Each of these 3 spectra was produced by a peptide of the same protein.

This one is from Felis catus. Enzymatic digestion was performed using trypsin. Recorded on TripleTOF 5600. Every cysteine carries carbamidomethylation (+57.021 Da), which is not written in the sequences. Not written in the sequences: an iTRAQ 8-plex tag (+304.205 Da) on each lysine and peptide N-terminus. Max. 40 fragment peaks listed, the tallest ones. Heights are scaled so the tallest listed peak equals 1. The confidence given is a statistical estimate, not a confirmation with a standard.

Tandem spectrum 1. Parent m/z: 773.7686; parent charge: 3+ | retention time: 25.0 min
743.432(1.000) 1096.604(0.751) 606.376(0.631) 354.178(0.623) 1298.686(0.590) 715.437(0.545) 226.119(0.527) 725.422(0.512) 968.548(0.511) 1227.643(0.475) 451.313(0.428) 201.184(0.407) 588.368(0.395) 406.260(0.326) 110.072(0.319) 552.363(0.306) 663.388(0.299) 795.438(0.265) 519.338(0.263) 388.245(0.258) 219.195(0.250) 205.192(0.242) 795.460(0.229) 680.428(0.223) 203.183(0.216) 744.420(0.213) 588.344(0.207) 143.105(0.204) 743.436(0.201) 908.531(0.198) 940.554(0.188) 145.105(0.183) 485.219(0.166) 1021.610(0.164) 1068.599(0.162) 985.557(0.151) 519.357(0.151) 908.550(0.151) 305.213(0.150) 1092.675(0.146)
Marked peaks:
ion	m/z
y1	451.313
y2	552.363
y3	680.428
y4	795.460
y5	908.531
y6	1021.610
y7	1092.675
b1	406.260
b2	519.338
b3	606.376
b4	743.436
b6	968.548
b7	1096.604
b8	1227.643
b9	1298.686
y3-NH3	663.388
b3-H2O	588.368
b4-H2O	725.422
a4	715.437
a6	940.554
PQ internal	226.119
PQQ internal	354.178
PQQM internal	485.219
immonium H	110.072
tag ion	305.213
Possible sequences:
1. TLSHPQQMALLDQTK [confident]

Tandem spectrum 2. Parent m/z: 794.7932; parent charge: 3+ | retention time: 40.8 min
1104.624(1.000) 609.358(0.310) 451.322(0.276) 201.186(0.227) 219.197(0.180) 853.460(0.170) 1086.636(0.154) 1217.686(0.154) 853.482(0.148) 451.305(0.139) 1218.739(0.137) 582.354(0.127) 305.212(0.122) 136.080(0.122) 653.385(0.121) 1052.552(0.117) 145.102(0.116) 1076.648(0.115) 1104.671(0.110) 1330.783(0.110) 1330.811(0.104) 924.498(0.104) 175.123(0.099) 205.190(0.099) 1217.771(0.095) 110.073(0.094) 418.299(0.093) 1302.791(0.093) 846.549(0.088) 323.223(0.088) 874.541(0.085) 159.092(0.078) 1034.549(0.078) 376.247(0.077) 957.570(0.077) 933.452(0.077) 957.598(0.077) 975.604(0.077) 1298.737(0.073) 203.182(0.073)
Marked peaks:
ion	m/z
y1	451.322
y2	582.354
y3	653.385
y5	853.482
y6	924.498
y7	1052.552
b6	874.541
b7	975.604
b8	1104.624
b9	1217.686
b9^2+	609.358
b10	1330.811
y7-H2O	1034.549
b7-H2O	957.570
b8-H2O	1086.636
a10	1302.791
tag ion	305.212
Possible sequences:
1. RVAGSVTELIQAAEAMK [confident]

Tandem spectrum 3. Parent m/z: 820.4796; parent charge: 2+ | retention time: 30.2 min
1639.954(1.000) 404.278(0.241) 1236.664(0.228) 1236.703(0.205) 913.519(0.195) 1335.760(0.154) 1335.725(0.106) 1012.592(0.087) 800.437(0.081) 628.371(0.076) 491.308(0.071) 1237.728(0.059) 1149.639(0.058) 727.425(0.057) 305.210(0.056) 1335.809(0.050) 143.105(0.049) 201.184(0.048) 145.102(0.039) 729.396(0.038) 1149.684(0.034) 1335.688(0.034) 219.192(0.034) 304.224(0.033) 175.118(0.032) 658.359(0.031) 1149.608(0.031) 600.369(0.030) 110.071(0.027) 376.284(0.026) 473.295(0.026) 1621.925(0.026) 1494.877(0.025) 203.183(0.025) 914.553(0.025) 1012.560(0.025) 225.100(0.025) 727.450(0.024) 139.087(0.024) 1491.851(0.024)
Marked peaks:
ion	m/z
y1	175.118
y6	658.359
y7	729.396
y8	800.437
y9	913.519
y10	1012.592
y11	1149.639
y12	1236.664
b1	404.278
b2	491.308
b3	628.371
b4	727.450
b2-H2O	473.295
a1	376.284
a3	600.369
parent	1639.954
immonium H	110.071
tag ion	305.210
Possible sequences:
1. VSHVLAALQAGNR [confident]

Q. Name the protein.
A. Talin 1 (TLN1, A0ABI7X3Y4).